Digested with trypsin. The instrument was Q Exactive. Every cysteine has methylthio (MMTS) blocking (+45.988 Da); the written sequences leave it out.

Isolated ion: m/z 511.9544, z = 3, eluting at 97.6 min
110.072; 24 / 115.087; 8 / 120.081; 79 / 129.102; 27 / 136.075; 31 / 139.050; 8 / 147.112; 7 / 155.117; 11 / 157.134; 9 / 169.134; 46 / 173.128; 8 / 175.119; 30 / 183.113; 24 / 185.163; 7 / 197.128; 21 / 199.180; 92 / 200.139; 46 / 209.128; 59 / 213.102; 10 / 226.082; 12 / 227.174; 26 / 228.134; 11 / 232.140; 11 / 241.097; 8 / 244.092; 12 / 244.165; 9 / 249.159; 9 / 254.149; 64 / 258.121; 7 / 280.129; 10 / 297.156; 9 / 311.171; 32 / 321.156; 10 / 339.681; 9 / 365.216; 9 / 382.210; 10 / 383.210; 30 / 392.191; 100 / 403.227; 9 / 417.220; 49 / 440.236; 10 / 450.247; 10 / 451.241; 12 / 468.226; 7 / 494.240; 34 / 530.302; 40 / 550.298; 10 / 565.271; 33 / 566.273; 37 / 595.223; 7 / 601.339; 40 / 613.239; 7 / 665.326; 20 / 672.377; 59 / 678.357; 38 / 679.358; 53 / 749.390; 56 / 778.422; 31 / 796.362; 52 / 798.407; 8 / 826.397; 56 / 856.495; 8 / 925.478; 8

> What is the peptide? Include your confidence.
HLAEVQAIAAIGQGR
Confidence in the match: 0.99

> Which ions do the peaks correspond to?
y1 +R = 175.119, y2 +G = 232.140, y4 +GQ = 417.220, y5 +I = 530.302, y6 +A = 601.339, y7 +A = 672.377, y9 +AI = 856.495, b5 = 550.298, b6 +Q = 678.357, b6²⁺ = 339.681, b7 +A = 749.390, immonium H = 110.072

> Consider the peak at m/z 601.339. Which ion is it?
m/z 601.339 represents y6, namely the last 6 residues (AIGQGR), charge 1+.

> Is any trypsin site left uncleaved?
No.

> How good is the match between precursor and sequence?
The calculated value is m/z 511.9547, and the resulting error is -0.6 ppm.